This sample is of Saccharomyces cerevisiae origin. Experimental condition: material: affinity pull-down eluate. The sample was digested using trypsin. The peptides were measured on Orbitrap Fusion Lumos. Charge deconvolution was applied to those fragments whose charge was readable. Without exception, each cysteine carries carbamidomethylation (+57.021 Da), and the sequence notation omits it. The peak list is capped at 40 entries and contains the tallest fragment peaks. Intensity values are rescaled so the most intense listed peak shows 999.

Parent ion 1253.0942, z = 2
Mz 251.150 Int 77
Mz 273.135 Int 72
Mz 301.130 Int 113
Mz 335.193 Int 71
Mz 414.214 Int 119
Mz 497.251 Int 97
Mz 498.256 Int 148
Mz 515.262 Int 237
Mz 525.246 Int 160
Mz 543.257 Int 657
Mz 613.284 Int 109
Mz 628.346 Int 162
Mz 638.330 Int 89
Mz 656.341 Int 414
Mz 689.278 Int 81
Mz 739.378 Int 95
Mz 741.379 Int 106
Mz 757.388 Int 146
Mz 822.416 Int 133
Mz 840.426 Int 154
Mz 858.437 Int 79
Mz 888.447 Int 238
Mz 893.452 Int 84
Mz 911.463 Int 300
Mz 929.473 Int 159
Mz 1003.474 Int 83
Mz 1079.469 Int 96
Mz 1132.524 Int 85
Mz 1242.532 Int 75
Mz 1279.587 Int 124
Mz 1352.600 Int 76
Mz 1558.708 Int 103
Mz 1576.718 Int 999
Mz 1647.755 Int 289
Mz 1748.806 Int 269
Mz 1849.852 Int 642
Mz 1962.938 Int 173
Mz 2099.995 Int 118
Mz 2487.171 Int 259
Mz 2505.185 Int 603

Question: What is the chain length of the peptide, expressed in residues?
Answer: Residue count: 21.

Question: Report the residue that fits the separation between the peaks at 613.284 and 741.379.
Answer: The gap comes to 128.095. The residue that fits is lysine (K), residue mass 128.095.

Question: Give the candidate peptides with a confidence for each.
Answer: {"EIYHITTAPAEFEDFKDYSTK": "99%"}

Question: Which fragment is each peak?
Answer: {"335.19": "y3", "498.26": "y4", "613.28": "y5", "741.38": "y6", "888.45": "y7", "1003.47": "y8", "1132.52": "y9", "1279.59": "y10", "1576.72": "y13", "1647.76": "y14", "1748.81": "y15", "1849.85": "y16", "1962.94": "y17", "2100.00": "y18", "543.26": "b4", "656.34": "b5", "757.39": "b6", "858.44": "b7", "929.47": "b8", "1558.71": "y13-H2O", "525.25": "b4-H2O", "638.33": "b5-H2O", "739.38": "b6-H2O", "840.43": "b7-H2O", "911.46": "b8-H2O", "515.26": "a4", "628.35": "a5", "2505.19": "precursor", "251.15": "internal HI", "273.14": "internal YH-CO", "301.13": "internal YH", "414.21": "internal IYH", "689.28": "internal PAEFED"}